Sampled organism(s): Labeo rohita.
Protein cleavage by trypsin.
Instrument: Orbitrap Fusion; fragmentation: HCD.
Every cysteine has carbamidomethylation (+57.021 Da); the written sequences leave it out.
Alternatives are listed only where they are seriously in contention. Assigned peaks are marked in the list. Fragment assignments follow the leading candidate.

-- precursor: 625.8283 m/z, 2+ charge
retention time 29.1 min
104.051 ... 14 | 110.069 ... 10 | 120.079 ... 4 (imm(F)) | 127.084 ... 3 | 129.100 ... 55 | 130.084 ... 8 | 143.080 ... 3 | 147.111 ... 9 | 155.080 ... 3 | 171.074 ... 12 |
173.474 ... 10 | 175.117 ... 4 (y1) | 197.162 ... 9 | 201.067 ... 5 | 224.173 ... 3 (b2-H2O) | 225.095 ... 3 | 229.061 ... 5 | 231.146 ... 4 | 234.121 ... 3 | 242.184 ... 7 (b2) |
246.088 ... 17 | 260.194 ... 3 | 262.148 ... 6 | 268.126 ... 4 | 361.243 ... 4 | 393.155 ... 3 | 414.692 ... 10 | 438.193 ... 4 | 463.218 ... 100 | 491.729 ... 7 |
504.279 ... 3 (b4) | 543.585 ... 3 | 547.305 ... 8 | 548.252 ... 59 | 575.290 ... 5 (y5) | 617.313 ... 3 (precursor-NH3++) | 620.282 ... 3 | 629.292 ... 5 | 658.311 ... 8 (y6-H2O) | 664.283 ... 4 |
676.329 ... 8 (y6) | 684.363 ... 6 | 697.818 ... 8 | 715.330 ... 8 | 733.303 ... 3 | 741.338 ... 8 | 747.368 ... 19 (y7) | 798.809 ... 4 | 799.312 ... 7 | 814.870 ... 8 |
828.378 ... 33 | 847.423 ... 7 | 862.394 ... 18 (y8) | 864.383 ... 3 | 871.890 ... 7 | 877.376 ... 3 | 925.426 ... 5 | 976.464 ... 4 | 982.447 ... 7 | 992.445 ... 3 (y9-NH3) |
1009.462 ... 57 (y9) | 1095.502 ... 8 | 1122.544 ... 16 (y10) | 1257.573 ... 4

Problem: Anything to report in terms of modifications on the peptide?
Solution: Modifications to report: none.

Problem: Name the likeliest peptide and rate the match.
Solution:
* KIFDATTNNAR - very strong, 99%